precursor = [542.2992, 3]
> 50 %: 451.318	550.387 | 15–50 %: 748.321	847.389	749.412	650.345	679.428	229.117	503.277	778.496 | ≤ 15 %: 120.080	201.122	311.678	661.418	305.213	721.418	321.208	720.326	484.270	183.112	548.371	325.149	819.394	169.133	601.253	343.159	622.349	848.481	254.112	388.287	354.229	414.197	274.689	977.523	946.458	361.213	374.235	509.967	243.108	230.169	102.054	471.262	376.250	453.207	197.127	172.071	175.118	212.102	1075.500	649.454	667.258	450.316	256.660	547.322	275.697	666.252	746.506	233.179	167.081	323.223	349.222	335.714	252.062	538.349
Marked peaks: y1 +K[TMTpro] = 451.32; y2 +V = 550.39; y2 2+ = 275.70; y3 +E = 679.43; y4 +V = 778.50; b2 +[TMTpro]-S[Phospho]E = 601.25; b3 +F = 748.32; b4 +V = 847.39; b5 +V = 946.46; b6 +E = 1075.50; y3-H2O = 661.42; b2-H3PO4 = 503.28; b3-H3PO4 = 650.35; b4-H3PO4 = 749.41; b5-H3PO4 = 848.48; b6-H3PO4 = 977.52; a3 = 720.33; a4 = 819.39; int VE-CO = 201.12; int VE = 229.12; imm E = 102.05; imm F = 120.08; intact tag = 305.21
Putative IDs:
* [TMTpro]-S[Phospho]EFVVEVK[TMTpro] (confidence 0.99)
PTMs: a TMTpro tag on the N-terminus, phosphorylation on S1 and a TMTpro tag on K8; Molecular formula: C59[13C]14H120N11[15N]4O23P; Monoisotopic mass: 1623.8770 Da; Intensity explained: 72%; Backbone bonds with an ion: 6 of 7; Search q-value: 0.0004

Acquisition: Sample conditions: fraction: 1. Digest: trypsin. Fragmented using HCD.